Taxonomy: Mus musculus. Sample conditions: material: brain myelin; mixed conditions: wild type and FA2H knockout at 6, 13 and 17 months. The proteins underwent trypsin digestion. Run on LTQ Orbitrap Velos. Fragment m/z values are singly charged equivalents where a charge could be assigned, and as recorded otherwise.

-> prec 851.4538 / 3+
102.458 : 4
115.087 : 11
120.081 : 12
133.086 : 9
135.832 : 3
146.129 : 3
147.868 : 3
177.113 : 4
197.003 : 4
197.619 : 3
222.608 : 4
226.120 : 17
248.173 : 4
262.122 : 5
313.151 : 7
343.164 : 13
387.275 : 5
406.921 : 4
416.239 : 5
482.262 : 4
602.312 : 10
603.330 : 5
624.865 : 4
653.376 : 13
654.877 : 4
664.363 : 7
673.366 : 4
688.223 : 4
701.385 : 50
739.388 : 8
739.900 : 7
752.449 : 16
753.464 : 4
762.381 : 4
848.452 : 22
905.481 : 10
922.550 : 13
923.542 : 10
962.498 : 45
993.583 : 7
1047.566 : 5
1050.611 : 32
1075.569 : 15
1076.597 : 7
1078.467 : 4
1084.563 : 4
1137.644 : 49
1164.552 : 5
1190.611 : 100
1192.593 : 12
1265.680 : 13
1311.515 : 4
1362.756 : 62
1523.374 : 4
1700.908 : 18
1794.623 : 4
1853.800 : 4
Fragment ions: 387.275 (y_3 +IVR), 653.376 (y_5 +HE), 752.449 (y_6 +V), 922.550 (y_8 +AV), 993.583 (y_9 +A), 1050.611 (y_10 +G), 1137.644 (y_11 +S), 1265.680 (y_12 +Q), 1362.756 (y_13 +P), 739.388 (y_14^2 +D), 416.239 (b_2 +[+229.1629]-DA), 602.312 (b_3 +W), 701.385 (b_4 +V), 848.452 (b_5 +F), 905.481 (b_6 +G), 962.498 (b_7 +G), 1075.569 (b_8 +I), 1190.611 (b_9 +D), 673.366 (y_13-NH3^2), 226.120 (int(PQ)), 262.122 (int(FGG)), 313.151 (int(PQS)), 343.164 (int(GGID)), 120.081 (imm F)
Candidates: {"[+229.1629]-DAWVFGGIDPQSGAAVVHEIVR": "99%"}
Modifications: a TMT 6/10/11-plex tag on the N-terminus
Elemental formula: C113[13C]4H179N30[15N]O33
Calculated monoisotopic mass: 2551.3386 Da
Precursor error: +0.4 ppm
Intensity explained: 75%
Backbone bonds with an ion: 16 of 21
Protein: Glutamate carboxypeptidase 2 (Folh1, O35409)
Observed mass: 2551.340 Da